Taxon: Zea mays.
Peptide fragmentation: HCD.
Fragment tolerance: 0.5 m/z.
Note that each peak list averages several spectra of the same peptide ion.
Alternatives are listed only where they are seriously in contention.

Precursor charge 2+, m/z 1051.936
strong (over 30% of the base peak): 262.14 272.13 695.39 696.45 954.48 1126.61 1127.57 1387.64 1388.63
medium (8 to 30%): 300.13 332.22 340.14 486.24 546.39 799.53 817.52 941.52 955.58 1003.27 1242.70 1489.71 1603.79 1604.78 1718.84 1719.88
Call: GDVLDDTTC[Carbamidomethyl]GDC[Carbamidomethyl]VANTFDK
ID confidence: firm, 99%
Modified residues: carbamidomethylation on C9 and carbamidomethylation on C12
Bonds covered: 9 of 18
Order not fixed by the main ion series: G1-V3, D6-T7, G10-D11, C12-V13, A14-F17, D18-K19
Explained peaks: y2 (262.14), b3 (272.13), y6 (695.39), y6 iso1 (696.45), b8-H2O (799.53), b8 (817.52), y8 (954.48), y8 iso1 (955.58), y10 (1126.61), y10 iso1 (1127.57), y12 (1387.64), y12 iso1 (1388.63), y14 (1603.79), y14 iso1 (1604.78), y15 (1718.84), y15 iso1 (1719.88)